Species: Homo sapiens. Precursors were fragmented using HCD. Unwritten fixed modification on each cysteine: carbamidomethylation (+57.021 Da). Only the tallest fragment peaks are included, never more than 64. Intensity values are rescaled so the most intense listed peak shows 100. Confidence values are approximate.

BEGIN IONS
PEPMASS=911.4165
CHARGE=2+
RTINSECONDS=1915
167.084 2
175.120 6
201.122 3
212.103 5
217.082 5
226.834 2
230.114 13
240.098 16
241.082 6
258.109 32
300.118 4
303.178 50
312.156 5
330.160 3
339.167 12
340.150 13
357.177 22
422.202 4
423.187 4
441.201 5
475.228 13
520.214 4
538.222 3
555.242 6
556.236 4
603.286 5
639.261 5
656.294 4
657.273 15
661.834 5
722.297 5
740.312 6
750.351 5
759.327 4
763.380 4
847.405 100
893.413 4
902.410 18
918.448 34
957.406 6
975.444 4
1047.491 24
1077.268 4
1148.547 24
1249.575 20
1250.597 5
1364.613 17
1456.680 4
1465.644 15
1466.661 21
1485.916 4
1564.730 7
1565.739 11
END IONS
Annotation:
ion	m/z
y1	175.120
y2	303.178
y4	475.228
y5	603.286
y6	750.351
y7	847.405
y8	918.448
y9	1047.491
y10	1148.547
y11	1249.575
y12	1364.613
y13	1465.644
y14	1564.730
b2	258.109
b3	357.177
b2-H2O	240.098
b2-NH3	241.082
b3-H2O	339.167
b3-NH3	340.150
b4-NH3	441.201
b5-H2O	555.242
b6-H2O	656.294
b6-NH3	657.273
a2	230.114
precursor-H2O++	902.410
VT internal	201.122
TD internal	217.082
y14 M+1	1565.739
ID: QEVTDTTEAPFQGDQR (confident)
Molecular formula: C75H116N22O31
Monoisotopic mass: 1820.8177 Da
Mass error: +0.4 ppm
Cleavages seen: 13 of 15
Protein: Interferon regulatory factor 9 (IRF9, Q00978)
Position in protein: 191-206
Organism: Homo sapiens